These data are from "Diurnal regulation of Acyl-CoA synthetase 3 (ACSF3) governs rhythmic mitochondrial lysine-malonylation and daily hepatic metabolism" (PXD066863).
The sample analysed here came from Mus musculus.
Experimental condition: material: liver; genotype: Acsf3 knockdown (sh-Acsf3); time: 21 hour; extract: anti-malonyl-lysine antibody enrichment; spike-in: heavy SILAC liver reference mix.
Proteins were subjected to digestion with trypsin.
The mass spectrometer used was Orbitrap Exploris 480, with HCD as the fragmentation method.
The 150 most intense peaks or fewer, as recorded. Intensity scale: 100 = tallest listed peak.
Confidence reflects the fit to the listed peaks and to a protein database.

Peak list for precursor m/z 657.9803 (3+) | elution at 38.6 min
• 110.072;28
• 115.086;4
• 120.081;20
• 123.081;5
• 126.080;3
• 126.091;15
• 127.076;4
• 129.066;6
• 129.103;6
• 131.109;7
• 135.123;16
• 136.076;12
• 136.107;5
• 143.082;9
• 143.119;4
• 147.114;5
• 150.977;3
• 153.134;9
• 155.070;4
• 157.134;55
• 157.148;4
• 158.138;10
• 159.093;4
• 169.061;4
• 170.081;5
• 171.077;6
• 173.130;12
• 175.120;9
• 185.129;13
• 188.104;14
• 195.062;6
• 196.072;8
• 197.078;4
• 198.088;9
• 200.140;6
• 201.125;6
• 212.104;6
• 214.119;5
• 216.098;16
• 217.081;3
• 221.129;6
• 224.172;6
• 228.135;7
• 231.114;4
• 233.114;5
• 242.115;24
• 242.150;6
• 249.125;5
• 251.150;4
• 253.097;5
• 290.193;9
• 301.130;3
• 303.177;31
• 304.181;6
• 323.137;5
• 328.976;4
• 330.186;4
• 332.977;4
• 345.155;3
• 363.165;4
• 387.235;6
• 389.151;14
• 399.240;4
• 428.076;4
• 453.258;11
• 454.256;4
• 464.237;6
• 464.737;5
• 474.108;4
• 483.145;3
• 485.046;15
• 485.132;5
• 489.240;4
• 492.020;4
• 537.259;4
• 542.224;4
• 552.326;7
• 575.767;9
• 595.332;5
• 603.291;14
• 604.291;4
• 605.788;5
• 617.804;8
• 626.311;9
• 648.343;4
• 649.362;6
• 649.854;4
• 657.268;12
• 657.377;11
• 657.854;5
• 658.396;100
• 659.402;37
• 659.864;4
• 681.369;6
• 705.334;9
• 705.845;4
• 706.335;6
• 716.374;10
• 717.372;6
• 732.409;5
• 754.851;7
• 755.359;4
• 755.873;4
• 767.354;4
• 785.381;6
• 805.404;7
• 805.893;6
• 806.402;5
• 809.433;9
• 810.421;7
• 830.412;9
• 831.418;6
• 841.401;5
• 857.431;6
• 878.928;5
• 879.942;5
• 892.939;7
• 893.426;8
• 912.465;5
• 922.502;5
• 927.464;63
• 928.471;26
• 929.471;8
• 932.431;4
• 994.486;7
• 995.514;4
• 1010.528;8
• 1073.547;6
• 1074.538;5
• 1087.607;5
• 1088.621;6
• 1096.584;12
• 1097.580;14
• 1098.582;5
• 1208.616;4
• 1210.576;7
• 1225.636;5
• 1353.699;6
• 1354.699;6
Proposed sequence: NTFTVAQSEHFDAHYAK[+6.0201]
Assignment confidence: confident, 99%
Competing matches: none in contention
Modifications: a heavy SILAC label on K17 | Precursor error: -1.4 ppm | Explained intensity: 17% | Cleavages seen: 10 of 16 | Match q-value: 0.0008 | Neutral mass: 1970.919 Da | Order not shown by the fragments: N1-T2, T4-V5, A6-Q7, S8-E9, F11-D12, A13-H14
Assignments: 110.072 -> Imm-H, 120.081 -> Imm-F, 216.098 -> b2, 135.123 -> y1-H2O, 188.104 -> a2, 136.076 -> Imm-Y, 153.134 -> y1, 198.088 -> b2-H2O, 705.334 -> y12²⁺, 994.486 -> y8, 805.404 -> y14²⁺, 1210.576 -> y10, 224.172 -> y2, 387.235 -> y3, 857.431 -> y7, 878.928 -> y15²⁺, 605.788 -> y10²⁺, 595.332 -> y5, 136.107 -> y1-NH3, 489.240 -> y8-NH3²⁺, 363.165 -> b3, 345.155 -> b3-H2O